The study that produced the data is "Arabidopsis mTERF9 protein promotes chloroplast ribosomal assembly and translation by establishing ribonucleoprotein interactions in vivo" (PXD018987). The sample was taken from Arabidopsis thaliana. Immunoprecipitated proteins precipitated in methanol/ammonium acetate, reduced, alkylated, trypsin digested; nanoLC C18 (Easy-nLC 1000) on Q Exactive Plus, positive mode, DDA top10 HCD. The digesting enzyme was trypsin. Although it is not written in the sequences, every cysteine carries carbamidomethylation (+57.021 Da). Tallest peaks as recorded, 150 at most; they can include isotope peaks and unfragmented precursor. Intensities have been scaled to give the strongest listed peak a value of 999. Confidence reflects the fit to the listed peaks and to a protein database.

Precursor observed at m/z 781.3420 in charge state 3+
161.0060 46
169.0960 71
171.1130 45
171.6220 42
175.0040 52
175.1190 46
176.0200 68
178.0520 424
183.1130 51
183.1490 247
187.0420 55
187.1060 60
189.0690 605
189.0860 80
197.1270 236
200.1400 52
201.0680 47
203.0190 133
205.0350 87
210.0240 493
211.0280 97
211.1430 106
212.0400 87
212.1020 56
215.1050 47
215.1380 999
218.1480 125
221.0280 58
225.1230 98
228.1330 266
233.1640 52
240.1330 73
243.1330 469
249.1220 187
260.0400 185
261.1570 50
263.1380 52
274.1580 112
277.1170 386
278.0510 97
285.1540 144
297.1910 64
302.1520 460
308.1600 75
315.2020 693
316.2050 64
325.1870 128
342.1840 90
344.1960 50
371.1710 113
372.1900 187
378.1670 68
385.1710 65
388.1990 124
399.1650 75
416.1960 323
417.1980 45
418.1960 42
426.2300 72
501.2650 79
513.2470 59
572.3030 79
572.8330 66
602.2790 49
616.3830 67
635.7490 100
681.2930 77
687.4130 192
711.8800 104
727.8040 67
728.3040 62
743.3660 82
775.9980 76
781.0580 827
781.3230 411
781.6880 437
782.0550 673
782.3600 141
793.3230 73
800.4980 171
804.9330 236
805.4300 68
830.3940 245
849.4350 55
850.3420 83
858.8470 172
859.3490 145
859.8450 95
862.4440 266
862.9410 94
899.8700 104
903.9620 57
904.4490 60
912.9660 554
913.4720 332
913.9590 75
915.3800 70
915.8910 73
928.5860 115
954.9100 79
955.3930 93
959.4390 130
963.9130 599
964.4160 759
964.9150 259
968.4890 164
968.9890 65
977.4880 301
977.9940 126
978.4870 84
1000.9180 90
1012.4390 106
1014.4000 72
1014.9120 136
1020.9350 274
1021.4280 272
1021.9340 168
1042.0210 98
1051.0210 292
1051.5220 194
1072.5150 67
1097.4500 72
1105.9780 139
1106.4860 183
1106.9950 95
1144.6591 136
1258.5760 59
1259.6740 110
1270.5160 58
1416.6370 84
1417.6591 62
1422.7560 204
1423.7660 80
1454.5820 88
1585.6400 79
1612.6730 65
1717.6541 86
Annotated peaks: y2 +AK (218.1480); y3 +P (315.2020); y5 +GE (501.2650); y6 +A (572.3030); y8 +GN (743.3660); y8^2 (372.1900); y9 +S (830.3940); y10 +E (959.4390); y11 +L (1072.5150); y15 (1454.5820); y15^2 (727.8040); y16 +M (1585.6400); y16^2 (793.3230); y17^2 +M (858.8470); y18^2 +I (915.3800); y19^2 +P (963.9130); y20^2 +N (1020.9350); y22^2 +GI (1105.9780); b2 +MG (189.0690); b3 +I (302.1520); b4 +N (416.1960); b5 +P (513.2470); y2-H2O (200.1400); y3-H2O (297.1910); y4-H2O (426.2300); y17-NH3^2 (850.3420); y19-H2O^2 (954.9100); y19-NH3^2 (955.3930); b4-NH3 (399.1650); a3 (274.1580); a4 (388.1990); internal GIN (285.1540); internal INP (325.1870); internal PIM (342.1840); y3 M+1 (316.2050); b4 M+1 (417.1980); y15^2 M+1 (728.3040); y17^2 M+1 (859.3490); y17^2 M+2 (859.8450); y19^2 M+1 (964.4160); y19^2 M+2 (964.9150); y20^2 M+1 (1021.4280); y20^2 M+2 (1021.9340); y22^2 M+1 (1106.4860); y22^2 M+2 (1106.9950)
Top hit: MGINPIMMSAGELESGNAGEPAK and a calcium ion in place of two protons (+37.947 Da), position not fixed by the fragments 0.90
Neutral mass: 2341.004 Da